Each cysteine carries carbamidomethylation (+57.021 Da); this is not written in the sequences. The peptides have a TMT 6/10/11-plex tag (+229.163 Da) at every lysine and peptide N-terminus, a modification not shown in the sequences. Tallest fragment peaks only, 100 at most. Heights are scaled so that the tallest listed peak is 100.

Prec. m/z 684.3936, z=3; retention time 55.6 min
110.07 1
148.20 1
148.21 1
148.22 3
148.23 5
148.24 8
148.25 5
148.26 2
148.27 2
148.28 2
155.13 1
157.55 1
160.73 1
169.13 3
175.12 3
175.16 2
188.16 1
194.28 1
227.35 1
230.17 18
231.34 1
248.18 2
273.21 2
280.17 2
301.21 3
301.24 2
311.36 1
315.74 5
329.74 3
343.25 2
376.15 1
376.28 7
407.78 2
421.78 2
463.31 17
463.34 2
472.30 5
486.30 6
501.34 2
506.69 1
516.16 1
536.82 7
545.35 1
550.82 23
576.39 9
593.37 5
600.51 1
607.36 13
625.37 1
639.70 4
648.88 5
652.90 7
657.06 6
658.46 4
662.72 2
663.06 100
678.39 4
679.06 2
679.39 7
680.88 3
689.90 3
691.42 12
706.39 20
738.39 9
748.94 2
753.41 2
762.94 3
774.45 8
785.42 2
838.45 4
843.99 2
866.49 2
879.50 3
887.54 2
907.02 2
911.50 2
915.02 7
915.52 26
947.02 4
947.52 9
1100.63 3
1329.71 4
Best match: AKPSEELM[Oxidation]DISK, 99%
Theoretical neutral mass: 2050.1589 Da | Mass error: +0.0 ppm | Share of listed intensity explained: 55% | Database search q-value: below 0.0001 | Order taken from the database: P3-S4
Peak identities:
parent-64^3+	663.06
b6^2+	550.82
intact tag	230.17
y2	463.31
b7^2+	607.36
y4	691.42
y3	576.39
b9^2+	738.39
y5-64	774.45
y1	376.28
b5^2+	486.30
y10-64	1329.71
y5	838.45
parent-18^3+	678.39
b2	658.46
b8^2+	680.88
b2^2+	329.74
b6	1100.63
b1	301.21
y6-64	887.54
b4^2+	421.78
a1	273.21
int LM[Oxidation]D	376.15

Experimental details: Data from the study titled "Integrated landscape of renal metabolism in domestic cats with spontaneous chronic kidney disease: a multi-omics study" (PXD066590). The material is from Felis catus. The sample: material: kidney cortex. Digestion: trypsin. Tandem mass spectra were obtained on Orbitrap Fusion Lumos.